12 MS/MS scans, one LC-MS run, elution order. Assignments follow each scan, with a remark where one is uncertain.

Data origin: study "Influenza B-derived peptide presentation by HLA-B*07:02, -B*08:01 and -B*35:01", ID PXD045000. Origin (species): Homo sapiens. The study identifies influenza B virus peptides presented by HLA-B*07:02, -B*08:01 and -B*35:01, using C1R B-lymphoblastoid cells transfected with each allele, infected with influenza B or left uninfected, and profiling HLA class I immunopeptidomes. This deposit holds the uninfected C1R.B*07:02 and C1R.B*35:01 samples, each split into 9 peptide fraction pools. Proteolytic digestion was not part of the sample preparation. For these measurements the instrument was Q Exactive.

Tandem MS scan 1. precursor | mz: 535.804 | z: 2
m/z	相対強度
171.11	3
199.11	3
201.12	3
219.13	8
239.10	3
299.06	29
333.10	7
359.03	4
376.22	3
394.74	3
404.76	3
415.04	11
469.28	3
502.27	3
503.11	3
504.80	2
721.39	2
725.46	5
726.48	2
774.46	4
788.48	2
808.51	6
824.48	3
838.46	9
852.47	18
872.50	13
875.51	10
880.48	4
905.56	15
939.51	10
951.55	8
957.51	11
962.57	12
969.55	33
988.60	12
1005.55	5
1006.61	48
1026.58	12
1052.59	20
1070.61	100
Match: TPM[Oxidation]KKHLSL
Estimated confidence: confident
Calculated mass: 1069.5954 Da; From protein: Hyccin 2 (HYCC2, Q8IXS8)
Peak labels: a2 (171.11); b2 (199.11); y2-H2O (201.12); y2 (219.13); y4 (469.28); b6-H2O (721.39); y6 (725.46); b7-CH4SO (788.48); y7-CH4SO (808.51); a7 (824.48); b7 (852.47); y7 (872.50); b8-CH4SO (875.51); y8-CH4SO (905.56); b8 (939.51); y8-H2O (951.55); y8 (969.55); precursor (1070.61)

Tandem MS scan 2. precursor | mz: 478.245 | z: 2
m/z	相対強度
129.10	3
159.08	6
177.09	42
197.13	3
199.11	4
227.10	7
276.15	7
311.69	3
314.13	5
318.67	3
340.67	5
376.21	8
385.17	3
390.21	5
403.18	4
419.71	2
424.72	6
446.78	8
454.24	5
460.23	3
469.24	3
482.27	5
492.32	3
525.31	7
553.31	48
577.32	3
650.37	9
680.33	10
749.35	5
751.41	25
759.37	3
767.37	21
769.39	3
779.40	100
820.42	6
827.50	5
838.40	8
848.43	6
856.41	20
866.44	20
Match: VPREAPESA
Estimated confidence: confident
Calculated mass: 954.4771 Da; From protein: Apoptosis-enhancing nuclease (AEN, Q8WTP8)
Peak labels: y2-H2O (159.08); y2 (177.09); b2 (197.13); int. PE-CO (199.11); int. PE (227.10); int. PES (314.13); y4-H2O (385.17); b7++ (390.21); y4 (403.18); y8-H2O++ (419.71); b8-H2O++ (424.72); int. PREA (454.24); precursor-H2O++ (469.24); b4 (482.27); a5 (525.31); b5 (553.31); b6 (650.37); int. PREAPE (680.33); a7 (751.41); y7 (759.37); b7 (779.40); y8-H2O (838.40); b8-H2O (848.43); y8 (856.41); b8 (866.44)

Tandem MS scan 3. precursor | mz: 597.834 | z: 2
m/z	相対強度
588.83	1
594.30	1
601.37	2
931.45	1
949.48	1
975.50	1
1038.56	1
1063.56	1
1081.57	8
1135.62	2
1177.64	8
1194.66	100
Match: RPNPELREAL
Estimated confidence: fairly confident
Calculated mass: 1193.6517 Da; From protein: SH2 domain-containing protein 3A (SH2D3A, Q9BRG2)
Peak labels: precursor-H2O++ (588.83); b5 (594.30); y5 (601.37); b8-NH3 (975.50); y9 (1038.56); b9 (1063.56); precursor (1194.66)

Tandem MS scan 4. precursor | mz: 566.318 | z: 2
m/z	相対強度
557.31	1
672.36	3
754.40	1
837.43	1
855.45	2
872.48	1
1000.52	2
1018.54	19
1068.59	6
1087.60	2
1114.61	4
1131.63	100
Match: FPRRDVTQL
Estimated confidence: fairly confident
Calculated mass: 1130.6196 Da; From protein: FAS-associated factor 1 (FAF1, Q9UNN5)
Peak labels: precursor-H2O++ (557.31); b5 (672.36); b6-NH3 (754.40); b7-NH3 (855.45); b7 (872.48); b8 (1000.52); precursor (1131.63)

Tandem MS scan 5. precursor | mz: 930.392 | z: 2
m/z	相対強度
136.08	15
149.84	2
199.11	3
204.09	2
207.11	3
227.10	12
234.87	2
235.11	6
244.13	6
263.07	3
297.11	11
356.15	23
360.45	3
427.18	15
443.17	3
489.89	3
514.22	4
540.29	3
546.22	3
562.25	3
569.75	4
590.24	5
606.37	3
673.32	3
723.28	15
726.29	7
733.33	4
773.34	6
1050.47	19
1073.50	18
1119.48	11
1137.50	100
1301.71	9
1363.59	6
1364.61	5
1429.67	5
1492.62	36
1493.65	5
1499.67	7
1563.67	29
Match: M[Oxidation]DSGYRPNLSPEEAYD
Estimated confidence: fairly confident
Calculated mass: 1858.7680 Da; From protein: Proteasome subunit beta type-8 (PSMB8, P28062)
Peak labels: immonium Y (136.08); int. PE-CO (199.11); int. AY-CO (207.11); int. PE (227.10); int. AY (235.11); b2 (263.07); y2 (297.11); int. PEE (356.15); int. PEEA (427.18); int. SPEE (443.17); y6 (723.28); b6 (726.29); b14-H2O++ (773.34); b9 (1050.47); b10-CH4SO (1073.50); b10-H2O (1119.48); b10 (1137.50); b12 (1363.59); y13-NH3 (1493.65); b14-CH4SO (1499.67); b14 (1563.67)

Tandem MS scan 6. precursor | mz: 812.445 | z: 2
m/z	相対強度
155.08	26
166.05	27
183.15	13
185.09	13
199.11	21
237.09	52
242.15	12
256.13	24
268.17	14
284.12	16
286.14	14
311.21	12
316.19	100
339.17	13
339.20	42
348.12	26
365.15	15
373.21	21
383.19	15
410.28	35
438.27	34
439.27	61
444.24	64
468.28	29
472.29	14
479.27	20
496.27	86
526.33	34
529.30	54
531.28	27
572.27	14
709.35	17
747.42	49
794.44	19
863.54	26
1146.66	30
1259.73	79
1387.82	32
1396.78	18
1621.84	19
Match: GPEPSQLKPLVIQAM[Oxidation]
Estimated confidence: confident
Calculated mass: 1622.8702 Da; From protein: Importin subunit beta-1 (KPNB1, Q14974)
Peak labels: b2 (155.08); y1 (166.05); y2 (237.09); a3 (256.13); b3 (284.12); y3-NH3 (348.12); y3 (365.15); b7 (709.35); b11 (1146.66); b12 (1259.73); b13 (1387.82)

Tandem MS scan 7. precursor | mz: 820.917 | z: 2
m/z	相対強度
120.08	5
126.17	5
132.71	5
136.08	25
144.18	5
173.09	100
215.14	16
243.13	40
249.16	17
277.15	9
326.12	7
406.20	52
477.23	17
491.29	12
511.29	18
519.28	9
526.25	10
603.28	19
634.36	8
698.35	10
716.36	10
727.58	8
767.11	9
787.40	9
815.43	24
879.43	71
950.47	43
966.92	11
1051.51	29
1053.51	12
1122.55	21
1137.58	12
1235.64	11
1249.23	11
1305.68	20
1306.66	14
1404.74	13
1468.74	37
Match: LEYIAPM[Oxidation]TEKLYPG
Estimated confidence: fairly confident
Calculated mass: 1639.8167 Da; From protein: Procollagen-lysine,2-oxoglutarate 5-dioxygenase 1 (PLOD1, Q02809)
Peak labels: immonium Y (136.08); y2 (173.09); a2 (215.14); b2 (243.13); int. YI-CO (249.16); int. YI (277.15); b3 (406.20); int. EYIA (477.23); a4 (491.29); b4 (519.28); y9++ (526.25); int. PM[Oxidation]TEK (603.28); int. PM[Oxidation]TEKL (716.36); y9 (1051.51); y10 (1122.55); y11 (1235.64); b11 (1305.68); b12-CH4SO (1404.74); b12 (1468.74)

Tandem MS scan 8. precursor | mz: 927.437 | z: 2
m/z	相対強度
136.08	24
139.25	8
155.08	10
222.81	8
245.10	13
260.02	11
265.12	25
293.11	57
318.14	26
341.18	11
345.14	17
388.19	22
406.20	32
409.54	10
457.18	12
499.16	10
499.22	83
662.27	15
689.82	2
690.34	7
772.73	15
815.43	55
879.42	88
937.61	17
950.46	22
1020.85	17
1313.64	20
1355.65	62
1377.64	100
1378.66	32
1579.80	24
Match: EYIAPM[Oxidation]TEKLYPGYY
Estimated confidence: fairly confident
Calculated mass: 1852.8593 Da; From protein: Procollagen-lysine,2-oxoglutarate 5-dioxygenase 1 (PLOD1, Q02809)
Peak labels: immonium Y (136.08); int. PG (155.08); int. PM[Oxidation] (245.10); a2 (265.12); b2 (293.11); int. YPG (318.14); y2 (345.14); b3-H2O (388.19); b3 (406.20); y4 (499.22); y5 (662.27); y11-CH4SO (1313.64); b11 (1355.65); y11 (1377.64)

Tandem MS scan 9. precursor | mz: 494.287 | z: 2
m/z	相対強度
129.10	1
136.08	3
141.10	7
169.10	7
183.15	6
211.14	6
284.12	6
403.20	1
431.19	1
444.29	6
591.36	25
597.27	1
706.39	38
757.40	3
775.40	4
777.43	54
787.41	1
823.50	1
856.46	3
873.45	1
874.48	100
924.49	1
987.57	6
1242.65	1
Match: LPADFGRLV
Estimated confidence: confident
Calculated mass: 986.5549 Da; From protein: Leucine-rich repeat-containing protein 59 (LRRC59, Q96AG4)
Peak labels: int. PA-CO (141.10); int. PA (169.10); a2 (183.15); b2 (211.14); int. PAD (284.12); int. PADF (431.19); y4 (444.29); y5 (591.36); y6 (706.39); b7 (757.40); y7 (777.43); y8-H2O (856.46); y8 (874.48); precursor (987.57)

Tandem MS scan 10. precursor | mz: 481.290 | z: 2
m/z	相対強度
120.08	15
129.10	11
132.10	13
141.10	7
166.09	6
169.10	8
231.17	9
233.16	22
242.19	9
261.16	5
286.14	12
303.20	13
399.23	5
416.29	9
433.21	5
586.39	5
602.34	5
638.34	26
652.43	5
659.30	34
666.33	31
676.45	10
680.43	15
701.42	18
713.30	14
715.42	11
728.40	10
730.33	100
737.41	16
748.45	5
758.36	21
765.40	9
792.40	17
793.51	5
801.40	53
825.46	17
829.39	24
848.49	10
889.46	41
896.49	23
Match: IFDAVLKGV
Estimated confidence: fairly confident
Calculated mass: 960.5644 Da; From protein: Intermembrane lipid transfer protein VPS13B (VPS13B, Q7Z7G8)
Peak labels: a2 (233.16); b2 (261.16); y3 (303.20); y4 (416.29); y6 (586.39); y7 (701.42); y8 (848.49)

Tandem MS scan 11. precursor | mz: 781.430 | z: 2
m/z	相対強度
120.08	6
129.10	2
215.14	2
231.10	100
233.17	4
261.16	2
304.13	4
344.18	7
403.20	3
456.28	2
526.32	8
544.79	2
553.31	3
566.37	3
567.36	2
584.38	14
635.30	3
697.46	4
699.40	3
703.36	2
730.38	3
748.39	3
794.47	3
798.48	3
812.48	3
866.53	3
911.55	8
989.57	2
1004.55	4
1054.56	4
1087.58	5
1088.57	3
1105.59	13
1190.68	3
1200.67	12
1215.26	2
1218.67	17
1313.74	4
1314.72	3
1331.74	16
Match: FSSVVDLKQTIIPD
Estimated confidence: fairly confident
Calculated mass: 1560.8399 Da
Peak labels: immonium F (120.08); int. TI (215.14); y2 (231.10); b3-H2O (304.13); y3 (344.18); b4-H2O (403.20); int. VDLK (456.28); b10-NH3++ (544.79); b10++ (553.31); b6 (635.30); b7-H2O (730.38); b7 (748.39); b9 (1004.55); b10-H2O (1087.58); b10-NH3 (1088.57); b10 (1105.59); a11 (1190.68); b11-H2O (1200.67); b11 (1218.67); b12-H2O (1313.74); b12-NH3 (1314.72); b12 (1331.74)

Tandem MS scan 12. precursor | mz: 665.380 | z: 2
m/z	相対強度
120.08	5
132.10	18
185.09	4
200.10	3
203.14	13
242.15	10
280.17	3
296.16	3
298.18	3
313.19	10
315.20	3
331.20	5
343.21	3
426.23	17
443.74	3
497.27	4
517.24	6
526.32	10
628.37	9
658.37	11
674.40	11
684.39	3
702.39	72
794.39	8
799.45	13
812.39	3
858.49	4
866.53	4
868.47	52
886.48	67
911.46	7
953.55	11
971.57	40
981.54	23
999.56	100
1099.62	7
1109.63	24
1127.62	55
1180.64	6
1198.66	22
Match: SPRITFPSLQAL
Estimated confidence: tentative
Other possibilities: SPRLTFPSLQAL (tentative)
Leucine and isoleucine cannot be told apart here.
Peak labels (top candidate): immonium F (120.08); y1 (132.10); b2 (185.09); int. QA (200.10); y2 (203.14); int. LQ (242.15); int. PSL-H2O (280.17); int. PSL (298.18); y3-H2O (313.19); y3 (331.20); int. PSLQ (426.23); b8++ (443.74); int. PSLQA (497.27); y6 (628.37); a6 (674.40); b6-H2O (684.39); b6 (702.39); b7 (799.45); a8 (858.49); b8-H2O (868.47); b8 (886.48); y9-H2O (971.57); b9 (999.56); a10 (1099.62); b10 (1127.62); b11-H2O (1180.64); b11 (1198.66)